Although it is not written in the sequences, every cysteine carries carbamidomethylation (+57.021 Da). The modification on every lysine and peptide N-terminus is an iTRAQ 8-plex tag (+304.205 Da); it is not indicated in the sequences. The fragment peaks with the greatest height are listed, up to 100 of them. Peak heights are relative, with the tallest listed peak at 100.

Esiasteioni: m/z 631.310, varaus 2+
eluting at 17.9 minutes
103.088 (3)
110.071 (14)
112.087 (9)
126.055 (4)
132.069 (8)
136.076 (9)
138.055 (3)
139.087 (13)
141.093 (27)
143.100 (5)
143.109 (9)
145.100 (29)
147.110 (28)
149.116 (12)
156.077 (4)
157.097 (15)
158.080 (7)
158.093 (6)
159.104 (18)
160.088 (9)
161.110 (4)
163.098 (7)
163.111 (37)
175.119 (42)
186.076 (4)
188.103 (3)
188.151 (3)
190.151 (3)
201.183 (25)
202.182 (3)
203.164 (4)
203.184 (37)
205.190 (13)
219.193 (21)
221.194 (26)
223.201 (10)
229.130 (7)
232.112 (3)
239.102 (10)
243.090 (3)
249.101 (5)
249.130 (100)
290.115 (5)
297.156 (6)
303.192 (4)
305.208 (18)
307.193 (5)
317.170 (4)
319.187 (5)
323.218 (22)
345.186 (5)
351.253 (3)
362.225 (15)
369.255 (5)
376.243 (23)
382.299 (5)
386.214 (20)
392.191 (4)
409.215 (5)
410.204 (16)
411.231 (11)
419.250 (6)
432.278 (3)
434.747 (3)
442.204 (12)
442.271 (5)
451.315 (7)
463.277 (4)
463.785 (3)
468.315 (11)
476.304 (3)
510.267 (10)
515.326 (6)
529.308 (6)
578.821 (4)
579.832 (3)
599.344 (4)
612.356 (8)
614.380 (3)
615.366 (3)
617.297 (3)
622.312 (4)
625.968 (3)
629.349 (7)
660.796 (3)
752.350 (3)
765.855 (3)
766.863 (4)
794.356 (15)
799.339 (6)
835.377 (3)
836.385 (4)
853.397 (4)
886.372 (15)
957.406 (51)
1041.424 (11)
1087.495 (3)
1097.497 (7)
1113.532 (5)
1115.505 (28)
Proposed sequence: ASCETYAR
Match probability: 0.30
Close rivals: something else (0.70)
Observed mass: 1260.605 Da
Ions assigned: y1 at 175.119, y3 at 409.215, y4 at 510.267, y6 at 799.339, y7 at 886.372, b1 at 376.243, b2 at 463.277, b4 at 752.350, b5 at 853.397, b7 at 1087.495, y1-NH3 at 158.093, y2-NH3 at 229.130, y3-NH3 at 392.191, b5-H2O at 835.377, precursor-H2O++ at 622.312, Imm-R-NH3 at 112.087, Imm-Y at 136.076, cleaved tag at 305.208

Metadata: Biological source: Penaeus vannamei. The sample: material: hepatopancreas; treatment: white spot syndrome virus infection; time: 12 h post infection. Proteins were digested with trypsin. MS used: Q Exactive HF.